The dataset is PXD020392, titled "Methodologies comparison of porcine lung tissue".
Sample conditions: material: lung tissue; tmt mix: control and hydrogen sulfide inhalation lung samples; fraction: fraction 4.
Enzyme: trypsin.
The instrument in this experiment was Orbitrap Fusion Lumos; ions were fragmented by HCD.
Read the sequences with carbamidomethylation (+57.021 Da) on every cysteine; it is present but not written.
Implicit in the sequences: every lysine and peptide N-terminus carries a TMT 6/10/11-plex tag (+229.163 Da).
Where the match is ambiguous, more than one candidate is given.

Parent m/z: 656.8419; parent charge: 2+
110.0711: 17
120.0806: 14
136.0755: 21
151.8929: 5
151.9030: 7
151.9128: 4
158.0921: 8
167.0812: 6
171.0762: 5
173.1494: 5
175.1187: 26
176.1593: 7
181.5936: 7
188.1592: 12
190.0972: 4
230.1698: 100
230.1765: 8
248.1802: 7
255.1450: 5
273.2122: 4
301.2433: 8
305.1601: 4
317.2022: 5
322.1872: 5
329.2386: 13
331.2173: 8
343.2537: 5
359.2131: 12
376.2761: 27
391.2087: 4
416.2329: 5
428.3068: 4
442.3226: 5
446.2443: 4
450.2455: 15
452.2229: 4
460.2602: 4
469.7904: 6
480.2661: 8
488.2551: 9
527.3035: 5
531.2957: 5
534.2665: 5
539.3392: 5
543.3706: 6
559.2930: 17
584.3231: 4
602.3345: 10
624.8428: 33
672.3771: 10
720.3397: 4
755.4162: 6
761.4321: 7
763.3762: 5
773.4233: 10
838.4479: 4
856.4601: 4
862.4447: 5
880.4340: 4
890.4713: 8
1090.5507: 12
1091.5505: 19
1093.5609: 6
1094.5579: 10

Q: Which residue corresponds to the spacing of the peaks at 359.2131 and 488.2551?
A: For a gap of 129.0420, the match is glutamate (E), with residue mass 129.0426.

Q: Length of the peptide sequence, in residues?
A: Length: 9 residues.

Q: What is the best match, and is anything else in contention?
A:
- EEALTM[+15.9949]AFR (0.99)

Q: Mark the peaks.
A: {"230.1698": "tag ion", "624.8428": "p-CH4SO++", "175.1187": "y1", "559.2930": "b3", "120.0806": "Imm-F", "359.2131": "b1", "672.3771": "b4", "773.4233": "b5", "488.2551": "b2", "331.2173": "a1", "890.4713": "y8-CH4SO", "158.0921": "y1-NH3", "761.4321": "y7-CH4SO", "755.4162": "b5-H2O", "322.1872": "y2", "531.2957": "a3", "305.1601": "y2-NH3", "460.2602": "a2", "856.4601": "b6-CH4SO"}

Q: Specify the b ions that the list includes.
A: b1, b2, b3, b4 and b5.

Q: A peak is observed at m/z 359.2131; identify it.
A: Peak m/z 359.2131 -> b1: the first residue (E), charge 1+.